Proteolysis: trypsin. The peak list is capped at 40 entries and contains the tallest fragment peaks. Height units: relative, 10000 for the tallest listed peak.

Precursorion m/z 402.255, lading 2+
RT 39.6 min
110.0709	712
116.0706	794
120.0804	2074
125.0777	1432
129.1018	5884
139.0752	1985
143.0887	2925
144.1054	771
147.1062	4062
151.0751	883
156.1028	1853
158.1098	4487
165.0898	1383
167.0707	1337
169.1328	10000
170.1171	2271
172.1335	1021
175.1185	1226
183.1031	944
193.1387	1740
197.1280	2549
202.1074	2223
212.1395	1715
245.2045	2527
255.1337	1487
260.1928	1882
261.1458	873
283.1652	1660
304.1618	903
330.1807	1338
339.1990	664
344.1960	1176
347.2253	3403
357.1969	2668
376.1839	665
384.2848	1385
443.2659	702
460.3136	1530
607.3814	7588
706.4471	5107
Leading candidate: PVFLSLK (prob. 0.98)
Mods: none
Chemical formula: C40H66N8O9
Share of listed intensity explained: 46%
Backbone bonds with an ion: 5 of 6
Residues whose order the peaks leave open: L6-K7
Labelled peaks: 120.08 is immonium F; 129.10 is y1-H2O; 169.13 is a2; 197.13 is b2; 260.19 is y2; 344.20 is b3; 347.23 is y3; 460.31 is y4; 607.38 is y5; 706.45 is y6